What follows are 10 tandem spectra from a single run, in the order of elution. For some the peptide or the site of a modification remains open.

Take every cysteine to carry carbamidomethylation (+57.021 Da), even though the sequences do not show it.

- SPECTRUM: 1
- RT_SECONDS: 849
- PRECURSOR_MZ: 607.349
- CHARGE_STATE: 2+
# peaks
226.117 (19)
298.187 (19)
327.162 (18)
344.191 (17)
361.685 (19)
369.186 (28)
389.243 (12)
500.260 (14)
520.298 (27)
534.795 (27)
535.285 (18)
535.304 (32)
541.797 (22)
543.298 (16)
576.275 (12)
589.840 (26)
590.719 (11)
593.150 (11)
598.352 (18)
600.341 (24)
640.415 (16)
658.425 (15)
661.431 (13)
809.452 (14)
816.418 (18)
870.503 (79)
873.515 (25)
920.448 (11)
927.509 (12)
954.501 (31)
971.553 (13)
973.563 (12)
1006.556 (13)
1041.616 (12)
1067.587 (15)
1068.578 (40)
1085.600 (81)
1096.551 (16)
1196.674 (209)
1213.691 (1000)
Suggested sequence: KNTPDRLEIK (prob. 0.99)
Cleavages seen: 7 of 9
Matched peaks:
389.243  y3
658.425  y5
870.503  y7
971.553  y8
1085.600  y9
543.298  y9++
344.191  b3
954.501  b8
1067.587  b9
640.415  y5-H2O
1068.578  y9-NH3
534.795  y9-NH3++
226.117  b2-NH3
327.162  b3-NH3
598.352  parent-H2O++
1213.691  parent
369.186  internal PDR

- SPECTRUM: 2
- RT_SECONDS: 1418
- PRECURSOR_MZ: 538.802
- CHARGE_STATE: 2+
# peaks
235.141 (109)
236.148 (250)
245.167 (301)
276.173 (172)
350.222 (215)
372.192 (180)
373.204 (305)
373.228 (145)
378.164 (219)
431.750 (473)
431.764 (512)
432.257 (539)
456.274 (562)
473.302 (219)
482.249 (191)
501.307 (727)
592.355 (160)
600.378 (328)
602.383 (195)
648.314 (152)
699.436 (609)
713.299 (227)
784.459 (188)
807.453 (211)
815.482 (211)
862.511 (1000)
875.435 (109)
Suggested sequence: DVYVVKEPK (prob. 0.99)
Cleavages seen: 5 of 8
Matched peaks:
373.204  y3
501.307  y4
600.378  y5
699.436  y6
350.222  y6++
862.511  y7
431.750  y7++
378.164  b3

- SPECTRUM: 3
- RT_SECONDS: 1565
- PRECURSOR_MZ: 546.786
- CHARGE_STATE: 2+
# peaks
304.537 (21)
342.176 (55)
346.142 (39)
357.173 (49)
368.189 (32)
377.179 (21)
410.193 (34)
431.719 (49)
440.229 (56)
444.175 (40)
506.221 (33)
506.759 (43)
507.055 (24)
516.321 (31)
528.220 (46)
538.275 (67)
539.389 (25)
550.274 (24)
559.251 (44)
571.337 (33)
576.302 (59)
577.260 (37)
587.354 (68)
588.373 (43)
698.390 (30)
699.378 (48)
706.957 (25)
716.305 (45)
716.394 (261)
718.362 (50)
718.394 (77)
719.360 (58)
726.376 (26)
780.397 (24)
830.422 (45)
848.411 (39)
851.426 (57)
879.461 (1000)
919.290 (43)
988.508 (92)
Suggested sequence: NVYEANVGVK (prob. 0.90)
Cleavages seen: 4 of 9
Matched peaks:
516.321  y5
587.354  y6
716.394  y7
879.461  y8
440.229  y8++
377.179  b3
506.221  b4
577.260  b5
698.390  y7-H2O
699.378  y7-NH3
431.719  y8-NH3++
559.251  b5-H2O
538.275  parent-NH3++
342.176  internal ANVG

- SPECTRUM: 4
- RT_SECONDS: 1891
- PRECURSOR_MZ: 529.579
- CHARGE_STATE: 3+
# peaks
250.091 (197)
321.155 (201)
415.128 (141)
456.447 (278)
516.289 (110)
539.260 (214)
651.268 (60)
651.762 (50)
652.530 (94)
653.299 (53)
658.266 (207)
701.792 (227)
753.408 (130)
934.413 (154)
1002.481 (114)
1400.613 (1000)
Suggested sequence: SVVDRFDDNSNYR (prob. 0.90)
Cleavages seen: 4 of 12
Matched peaks:
539.260  y4
653.299  y5
651.268  y10++
1400.613  y11
934.413  b8
321.155  y2-NH3

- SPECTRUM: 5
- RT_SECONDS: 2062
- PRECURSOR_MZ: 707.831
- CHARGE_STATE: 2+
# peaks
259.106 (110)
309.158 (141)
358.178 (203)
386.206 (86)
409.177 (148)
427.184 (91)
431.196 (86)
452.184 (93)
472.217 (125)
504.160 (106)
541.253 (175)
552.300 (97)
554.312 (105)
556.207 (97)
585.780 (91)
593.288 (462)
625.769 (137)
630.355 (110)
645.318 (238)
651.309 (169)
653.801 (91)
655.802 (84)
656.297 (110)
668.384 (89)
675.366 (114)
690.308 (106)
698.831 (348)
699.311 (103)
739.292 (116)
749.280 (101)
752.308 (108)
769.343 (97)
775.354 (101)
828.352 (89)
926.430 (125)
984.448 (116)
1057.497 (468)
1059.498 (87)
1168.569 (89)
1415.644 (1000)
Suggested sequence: NDKNEFDYEIK (prob. 0.90)
Cleavages seen: 4 of 10
Matched peaks:
552.300  y4
1057.497  y8
593.288  y9++
358.178  b3
472.217  b4
926.430  y7-NH3
1168.569  y9-NH3
625.769  b10-H2O++
698.831  parent-H2O++
699.311  parent-NH3++

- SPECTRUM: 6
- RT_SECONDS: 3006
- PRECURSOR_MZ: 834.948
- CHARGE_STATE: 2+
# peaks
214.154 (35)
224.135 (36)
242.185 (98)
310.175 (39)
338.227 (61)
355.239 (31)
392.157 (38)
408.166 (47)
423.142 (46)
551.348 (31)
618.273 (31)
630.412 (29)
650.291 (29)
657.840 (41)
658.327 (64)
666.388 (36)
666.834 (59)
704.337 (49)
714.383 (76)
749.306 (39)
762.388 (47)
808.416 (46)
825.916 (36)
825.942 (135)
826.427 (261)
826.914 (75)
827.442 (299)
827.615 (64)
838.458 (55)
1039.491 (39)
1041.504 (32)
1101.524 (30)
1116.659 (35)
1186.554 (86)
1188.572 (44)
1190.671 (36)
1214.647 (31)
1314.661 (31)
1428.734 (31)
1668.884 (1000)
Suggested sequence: QILKFEEDDLKYK (prob. 0.99)
Cleavages seen: 7 of 12
Matched peaks:
310.175  y2
551.348  y4
666.388  y5
1039.491  y8
1186.554  y9
1314.661  y10
657.840  y10++
714.383  y11++
355.239  b3
224.135  b2-H2O
1101.524  b9-NH3
214.154  a2
825.942  parent-H2O++
826.427  parent-NH3++
1668.884  parent

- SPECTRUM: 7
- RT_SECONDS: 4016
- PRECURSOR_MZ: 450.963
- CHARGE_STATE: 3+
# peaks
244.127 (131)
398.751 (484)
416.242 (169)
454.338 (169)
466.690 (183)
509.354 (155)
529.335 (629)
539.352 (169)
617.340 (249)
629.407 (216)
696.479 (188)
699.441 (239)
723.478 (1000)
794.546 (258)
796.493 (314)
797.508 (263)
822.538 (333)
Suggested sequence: TVLKLPAVLAPTK (prob. 0.90)
Cleavages seen: 4 of 12
Matched peaks:
529.335  y5
699.441  y7
796.493  y8
398.751  y8++
723.478  b7
822.538  b8
794.546  a8
454.338  internal VLKL

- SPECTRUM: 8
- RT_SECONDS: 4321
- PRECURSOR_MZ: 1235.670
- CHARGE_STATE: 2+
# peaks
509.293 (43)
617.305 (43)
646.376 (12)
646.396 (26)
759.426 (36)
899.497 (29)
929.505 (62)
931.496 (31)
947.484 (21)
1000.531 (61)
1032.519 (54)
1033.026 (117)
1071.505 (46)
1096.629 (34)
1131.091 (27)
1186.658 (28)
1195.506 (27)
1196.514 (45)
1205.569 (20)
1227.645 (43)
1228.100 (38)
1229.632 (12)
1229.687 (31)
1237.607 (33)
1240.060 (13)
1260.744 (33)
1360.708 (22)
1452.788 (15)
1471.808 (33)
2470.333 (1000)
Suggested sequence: LVANQPYITIAGQTAPGEGITISR (prob. 0.60) / none of these (prob. 0.40)
Matched peaks:
646.396  y6
929.505  y9
1229.632  y12
899.497  b8
1000.531  b9
1452.788  b14-H2O
2470.333  parent

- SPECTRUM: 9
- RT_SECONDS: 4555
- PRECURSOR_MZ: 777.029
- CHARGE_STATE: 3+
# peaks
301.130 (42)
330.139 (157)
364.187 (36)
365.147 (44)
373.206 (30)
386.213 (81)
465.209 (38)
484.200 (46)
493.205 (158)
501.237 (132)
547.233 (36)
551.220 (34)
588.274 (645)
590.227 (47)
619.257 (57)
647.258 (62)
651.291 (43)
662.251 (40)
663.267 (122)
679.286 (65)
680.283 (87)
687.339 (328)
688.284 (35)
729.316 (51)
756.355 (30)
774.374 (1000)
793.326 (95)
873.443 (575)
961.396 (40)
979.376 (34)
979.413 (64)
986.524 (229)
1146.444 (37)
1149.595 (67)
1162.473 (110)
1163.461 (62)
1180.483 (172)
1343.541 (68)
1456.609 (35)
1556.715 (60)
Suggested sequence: SNQYWNWNSYLVSVSDNPR (prob. 0.99)
Cleavages seen: 13 of 18
Matched peaks:
386.213  y3
501.237  y4
588.274  y5
687.339  y6
774.374  y7
873.443  y8
986.524  y9
1149.595  y10
330.139  b3
493.205  b4
679.286  b5
793.326  b6
979.413  b7
1180.483  b9
1343.541  b10
1456.609  b11
756.355  y7-H2O
662.251  b5-NH3
961.396  b7-H2O
1162.473  b9-H2O
1163.461  b9-NH3
465.209  a4
651.291  a5
301.130  internal WN
364.187  internal SYL
365.147  internal NSY
373.206  internal VSVS
551.220  internal WNSY

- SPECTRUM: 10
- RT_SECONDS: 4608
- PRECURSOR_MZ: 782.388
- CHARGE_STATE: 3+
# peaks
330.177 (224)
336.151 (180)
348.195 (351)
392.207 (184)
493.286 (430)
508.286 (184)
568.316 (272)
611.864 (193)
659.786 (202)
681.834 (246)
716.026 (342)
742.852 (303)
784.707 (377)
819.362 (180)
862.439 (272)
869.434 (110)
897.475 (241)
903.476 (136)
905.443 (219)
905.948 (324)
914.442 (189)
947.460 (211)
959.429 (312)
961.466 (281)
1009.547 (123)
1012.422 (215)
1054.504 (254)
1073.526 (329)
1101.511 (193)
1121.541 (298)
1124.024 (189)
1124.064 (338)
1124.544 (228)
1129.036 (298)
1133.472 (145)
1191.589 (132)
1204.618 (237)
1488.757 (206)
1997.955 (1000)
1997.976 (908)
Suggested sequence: VTFSTSAYFENTKDVFSFVR (prob. 0.60) / none of these (prob. 0.40)
Matched peaks:
508.286  y4
1488.757  y12
905.443  y15++
1997.955  y17
348.195  b3
947.460  y16-NH3++
330.177  b3-H2O
905.948  y15++ isotope

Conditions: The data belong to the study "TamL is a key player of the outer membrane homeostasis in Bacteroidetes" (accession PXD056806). Source organism: Flavobacterium johnsoniae. Recorded for this sample: medium: CYE medium. Protease used: trypsin. Instrument = timsTOF Pro.